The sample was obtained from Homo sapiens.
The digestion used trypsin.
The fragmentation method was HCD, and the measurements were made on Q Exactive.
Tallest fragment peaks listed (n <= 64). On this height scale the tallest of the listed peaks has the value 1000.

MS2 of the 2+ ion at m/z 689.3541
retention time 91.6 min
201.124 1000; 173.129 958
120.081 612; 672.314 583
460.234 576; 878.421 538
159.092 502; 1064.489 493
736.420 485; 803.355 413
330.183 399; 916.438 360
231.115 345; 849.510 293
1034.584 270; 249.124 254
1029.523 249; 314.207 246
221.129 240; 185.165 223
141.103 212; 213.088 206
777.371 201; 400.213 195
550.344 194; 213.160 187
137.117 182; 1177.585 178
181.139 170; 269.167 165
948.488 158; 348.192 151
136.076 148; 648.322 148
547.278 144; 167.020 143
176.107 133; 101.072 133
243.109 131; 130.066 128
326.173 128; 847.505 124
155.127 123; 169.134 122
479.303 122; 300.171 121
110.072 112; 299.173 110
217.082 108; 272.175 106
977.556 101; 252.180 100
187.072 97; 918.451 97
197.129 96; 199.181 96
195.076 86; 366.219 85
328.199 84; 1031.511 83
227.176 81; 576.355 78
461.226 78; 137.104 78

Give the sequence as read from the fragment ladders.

The precursor ion (m/z 689.3541, charge 2+) has a neutral mass of 1376.694 Da.

Stepping through the y ions from the C-terminus, beginning from water plus a proton (19.018):
y1 155.127: +136.109 = K(+8.01)
y2 269.167: +114.040 = N
y3 400.213: +131.046 = M
y4 547.278: +147.065 = F
y5 648.322: +101.044 = T
y6 777.371: +129.049 = E
y7 878.421: +101.050 = T
y8 1064.489: +186.068 = W
y9 1177.585: +113.096 = L/I
From the last y ion to the intact peptide (MH+): 200.12 = possibly L/I + S, or T + V (order not shown)

b ladder as read from the N-terminus, with a proton (1.007) as the base:
b2 201.124: +200.117 = possibly L/I + S, or T + V (order not shown)
b3 314.207: +113.083 = L/I

So far the sequence reads [200.117 Da]LWTETFMNK[+8.0142], with masses in place of the unread parts. Read L as L or I.

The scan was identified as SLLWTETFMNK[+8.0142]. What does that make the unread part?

The gap of 200.117 is SL, calculated 200.116.
Its calculated mass is 1376.689 Da, and the precursor gives 1376.694.

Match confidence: secure
Peak assignments: 155.127 (y1) | 269.167 (y2) | 400.213 (y3) | 547.278 (y4) | 648.322 (y5) | 777.371 (y6) | 878.421 (y7) | 1064.489 (y8) | 1177.585 (y9) | 201.124 (b2) | 314.207 (b3) | 137.117 (y1-H2O) | 173.129 (a2) | 120.081 (imm. F) | 159.092 (imm. W)